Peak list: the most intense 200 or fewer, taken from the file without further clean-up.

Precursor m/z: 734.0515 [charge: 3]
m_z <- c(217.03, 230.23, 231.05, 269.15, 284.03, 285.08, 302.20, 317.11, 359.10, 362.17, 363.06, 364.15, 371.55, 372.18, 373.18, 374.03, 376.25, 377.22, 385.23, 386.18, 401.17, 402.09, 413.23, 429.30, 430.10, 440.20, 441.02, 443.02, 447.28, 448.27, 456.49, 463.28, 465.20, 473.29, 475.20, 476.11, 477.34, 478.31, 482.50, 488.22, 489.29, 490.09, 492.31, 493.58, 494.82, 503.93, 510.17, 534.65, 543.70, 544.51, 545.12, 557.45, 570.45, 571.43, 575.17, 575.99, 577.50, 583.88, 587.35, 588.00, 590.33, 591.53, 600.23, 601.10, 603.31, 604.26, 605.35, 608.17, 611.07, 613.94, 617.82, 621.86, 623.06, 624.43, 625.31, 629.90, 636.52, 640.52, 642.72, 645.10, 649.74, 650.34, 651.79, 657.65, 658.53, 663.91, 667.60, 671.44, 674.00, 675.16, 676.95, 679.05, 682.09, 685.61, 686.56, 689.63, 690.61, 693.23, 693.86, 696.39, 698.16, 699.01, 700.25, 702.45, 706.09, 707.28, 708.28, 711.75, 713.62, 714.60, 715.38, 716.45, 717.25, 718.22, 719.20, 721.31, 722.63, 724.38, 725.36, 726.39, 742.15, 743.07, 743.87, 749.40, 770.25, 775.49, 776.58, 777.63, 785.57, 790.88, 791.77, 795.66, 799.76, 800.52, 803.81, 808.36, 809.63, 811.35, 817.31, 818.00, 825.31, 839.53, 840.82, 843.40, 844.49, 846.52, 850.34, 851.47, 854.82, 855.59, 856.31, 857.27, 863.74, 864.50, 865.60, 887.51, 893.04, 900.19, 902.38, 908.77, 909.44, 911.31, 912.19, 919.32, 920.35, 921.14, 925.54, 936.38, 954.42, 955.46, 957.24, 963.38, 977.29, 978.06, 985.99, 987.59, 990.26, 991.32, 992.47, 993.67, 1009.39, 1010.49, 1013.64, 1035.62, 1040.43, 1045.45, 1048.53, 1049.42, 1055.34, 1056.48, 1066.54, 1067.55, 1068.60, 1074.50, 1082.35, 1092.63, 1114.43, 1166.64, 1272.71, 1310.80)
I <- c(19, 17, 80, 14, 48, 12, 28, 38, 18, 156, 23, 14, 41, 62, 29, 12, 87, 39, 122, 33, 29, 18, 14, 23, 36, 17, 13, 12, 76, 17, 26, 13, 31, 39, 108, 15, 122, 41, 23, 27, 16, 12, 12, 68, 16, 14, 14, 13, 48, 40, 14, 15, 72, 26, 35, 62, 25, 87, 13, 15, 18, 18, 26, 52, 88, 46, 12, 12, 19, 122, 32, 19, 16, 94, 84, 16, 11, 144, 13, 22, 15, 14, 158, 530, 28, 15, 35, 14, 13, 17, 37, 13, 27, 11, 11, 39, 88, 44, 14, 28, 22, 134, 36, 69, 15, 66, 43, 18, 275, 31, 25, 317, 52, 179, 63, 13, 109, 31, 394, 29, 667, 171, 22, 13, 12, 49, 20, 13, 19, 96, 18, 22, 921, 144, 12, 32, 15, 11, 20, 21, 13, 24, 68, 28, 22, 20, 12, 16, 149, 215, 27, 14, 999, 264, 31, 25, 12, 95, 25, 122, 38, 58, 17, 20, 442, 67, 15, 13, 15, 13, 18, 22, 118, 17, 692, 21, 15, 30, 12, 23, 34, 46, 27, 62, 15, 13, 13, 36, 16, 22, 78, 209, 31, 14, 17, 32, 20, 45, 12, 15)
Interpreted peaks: y3 (385.23), y11^2 (713.62), y12^2 (742.15), y13^2 (799.76), y14^2 (863.74), y15^2 (920.35), y15^3 (613.94), y16^2 (985.99), y16^3 (657.65), y17^3 (690.61), b2 (231.05), b3 (362.17), b4 (475.20), b5 (603.31), b6 (718.22), b15^2 (908.77), b3 isotope (363.06), y3 isotope (386.18), b4 isotope (476.11), b5 isotope (604.26), b6 isotope (719.20)
Call: MVMIQDGPQNTGADK[TMT6plex]PLR
Probability correct: 99%
Lower-ranked matches: nothing close
Formula: C90[13C]4H159N26[15N]O29S2 | Theoretical neutral mass: 2199.1343 Da | Backbone bonds with an ion: 8 of 17 | From protein: Far upstream element-binding protein 1 (FUBP1, Q96AE4) | Position in protein: 219-236 | Taxon: Homo sapiens | Precursor neutral mass: 2199.133 Da

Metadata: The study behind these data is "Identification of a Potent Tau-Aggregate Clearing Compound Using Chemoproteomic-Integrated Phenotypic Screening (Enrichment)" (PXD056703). Species: Homo sapiens. Experimental condition: strain: SH-SY5Y; material: cell lysate; extract: streptavidin enrichment of probe-labelled proteins. The protease used was trypsin. Instrument = Orbitrap Fusion Lumos; fragmentation = CID. Fragments were measured at unit resolution, so match them within 0.5 m/z.